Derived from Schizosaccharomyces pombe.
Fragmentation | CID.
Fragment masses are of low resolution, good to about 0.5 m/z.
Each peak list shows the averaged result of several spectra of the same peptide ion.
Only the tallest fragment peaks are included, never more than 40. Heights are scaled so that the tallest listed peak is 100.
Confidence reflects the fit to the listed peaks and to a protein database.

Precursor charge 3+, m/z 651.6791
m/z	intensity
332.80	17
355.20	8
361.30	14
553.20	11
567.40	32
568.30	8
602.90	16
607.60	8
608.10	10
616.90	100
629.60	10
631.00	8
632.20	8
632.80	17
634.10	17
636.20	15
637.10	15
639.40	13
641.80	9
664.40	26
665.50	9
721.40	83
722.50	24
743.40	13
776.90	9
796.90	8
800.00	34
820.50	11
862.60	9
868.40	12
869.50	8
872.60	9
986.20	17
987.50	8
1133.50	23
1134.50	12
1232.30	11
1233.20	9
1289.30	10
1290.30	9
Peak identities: 332.80 = y6++, 355.20 = y3, 361.30 = y7++, 567.40 = y5 or b11++, 616.90 = b12++, 636.20 = b7-H2O or b13-H2O++, 664.40 = y6, 665.50 = y6 iso1, 721.40 = y7, 722.50 = y7 iso1, 743.40 = b15++, 800.00 = b16++, 820.50 = y8, 868.40 = b17++, 872.60 = b9, 1133.50 = b11, 1134.50 = b11 iso1
Leading candidate: VGAPLTDFANFVGPVIHQA, 90%
Mods: none; Calculated mass: 1952.0156 Da; Share of listed intensity explained: 64%; Protein's organism: Schizosaccharomyces pombe